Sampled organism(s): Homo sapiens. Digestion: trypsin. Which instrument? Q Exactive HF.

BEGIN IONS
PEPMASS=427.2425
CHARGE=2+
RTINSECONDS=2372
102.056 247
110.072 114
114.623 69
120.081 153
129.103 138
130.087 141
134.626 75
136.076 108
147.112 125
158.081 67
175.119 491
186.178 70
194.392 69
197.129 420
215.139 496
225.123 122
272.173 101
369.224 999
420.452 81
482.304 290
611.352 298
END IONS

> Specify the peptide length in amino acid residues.
7 residues in total.

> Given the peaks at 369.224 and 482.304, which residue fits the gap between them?
With a residue mass of 113.084, leucine or isoleucine (L/I) matches the gap of 113.080.

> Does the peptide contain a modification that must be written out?
None to report.

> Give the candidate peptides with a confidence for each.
{"ELEIPPR": "99%"}

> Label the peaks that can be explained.
369.224 y3
215.139 a2
175.119 y1
611.352 y5
482.304 y4
102.056 a1
225.123 b2-H2O
272.173 y2

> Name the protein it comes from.
Ladinin-1 (LAD1, O00515), residues 137 to 143.

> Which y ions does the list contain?
y1, y2, y3, y4 and y5.

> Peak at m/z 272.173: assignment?
The peak at m/z 272.173 is y2: the last 2 residues (PR), charge 1+.

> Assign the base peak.
m/z 369.224 represents y3, namely the last 3 residues (PPR), charge 1+.